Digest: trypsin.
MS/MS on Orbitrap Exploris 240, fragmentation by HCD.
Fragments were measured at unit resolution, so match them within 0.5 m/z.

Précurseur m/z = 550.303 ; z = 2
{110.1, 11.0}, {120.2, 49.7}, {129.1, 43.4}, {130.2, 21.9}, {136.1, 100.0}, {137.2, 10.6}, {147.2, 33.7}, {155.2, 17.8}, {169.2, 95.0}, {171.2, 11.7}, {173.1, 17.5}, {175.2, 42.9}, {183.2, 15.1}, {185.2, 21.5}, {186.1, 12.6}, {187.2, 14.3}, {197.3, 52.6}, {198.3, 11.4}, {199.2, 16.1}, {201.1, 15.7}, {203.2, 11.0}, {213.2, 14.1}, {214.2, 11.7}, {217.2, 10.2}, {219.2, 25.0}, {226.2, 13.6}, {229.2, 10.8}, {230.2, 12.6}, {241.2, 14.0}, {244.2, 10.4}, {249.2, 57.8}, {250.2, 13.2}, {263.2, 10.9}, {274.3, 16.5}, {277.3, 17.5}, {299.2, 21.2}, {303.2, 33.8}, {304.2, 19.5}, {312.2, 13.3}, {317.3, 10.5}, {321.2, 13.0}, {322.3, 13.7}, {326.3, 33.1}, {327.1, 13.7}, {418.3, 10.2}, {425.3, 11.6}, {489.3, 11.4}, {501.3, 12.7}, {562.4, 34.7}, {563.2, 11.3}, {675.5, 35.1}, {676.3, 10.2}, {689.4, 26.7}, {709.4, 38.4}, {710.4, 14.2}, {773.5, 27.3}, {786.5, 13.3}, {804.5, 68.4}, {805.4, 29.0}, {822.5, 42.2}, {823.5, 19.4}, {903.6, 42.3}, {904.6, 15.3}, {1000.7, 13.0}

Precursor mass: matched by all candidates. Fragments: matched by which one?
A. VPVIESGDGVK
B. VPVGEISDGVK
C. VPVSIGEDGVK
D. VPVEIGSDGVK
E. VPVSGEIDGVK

The answer is D.

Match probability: 99%
Fragment matches: 169.2 a2, 804.5 y8, 197.3 b2, 129.1 y1-H2O, 903.6 y9, 675.5 y7, 562.4 y6, 303.2 y3, 147.2 y1, 805.4 y8 M+1, 904.6 y9 M+1, 786.5 y8-H2O, 1000.7 y10, 425.3 b4, 563.2 y6 M+1, 229.2 y2-NH3, 418.3 y4, 676.3 y7 M+1